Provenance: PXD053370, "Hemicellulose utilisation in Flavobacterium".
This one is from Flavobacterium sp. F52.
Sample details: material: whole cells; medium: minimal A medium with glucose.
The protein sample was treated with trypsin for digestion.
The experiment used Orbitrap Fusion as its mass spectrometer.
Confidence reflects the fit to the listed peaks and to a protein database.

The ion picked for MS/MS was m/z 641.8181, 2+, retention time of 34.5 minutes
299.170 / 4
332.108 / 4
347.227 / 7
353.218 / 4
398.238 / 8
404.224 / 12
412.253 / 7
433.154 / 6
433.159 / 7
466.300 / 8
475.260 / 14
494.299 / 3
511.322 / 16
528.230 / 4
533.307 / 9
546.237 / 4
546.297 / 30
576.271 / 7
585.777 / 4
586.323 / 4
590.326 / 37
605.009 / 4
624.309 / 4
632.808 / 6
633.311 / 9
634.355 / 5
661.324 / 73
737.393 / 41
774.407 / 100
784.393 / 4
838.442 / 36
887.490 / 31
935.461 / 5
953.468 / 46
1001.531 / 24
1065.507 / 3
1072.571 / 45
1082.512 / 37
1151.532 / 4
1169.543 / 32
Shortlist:
#1 LSEDTFGWTVK - almost certain, 99%
PTMs: none
Molecular formula: C59H87N13O19
Precursor mass error: -1.9 ppm
Intensity explained: 41%
Backbone bonds with an ion: 8 of 10
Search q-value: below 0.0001
Precursor neutral mass: 1281.622 Da
Interpreted peaks: 347.227 (y3); 533.307 (y4); 590.326 (y5); 737.393 (y6); 838.442 (y7); 953.468 (y8); 1082.512 (y9); 1169.543 (y10); 546.237 (b5); 935.461 (y8-H2O); 1151.532 (y10-H2O); 576.271 (y10-H2O 2+); 528.230 (b5-H2O); 632.808 (prec-H2O 2+); 332.108 (internal-SED); 433.154 (internal-SEDT); 633.311 (prec-H2O 2+ 13C)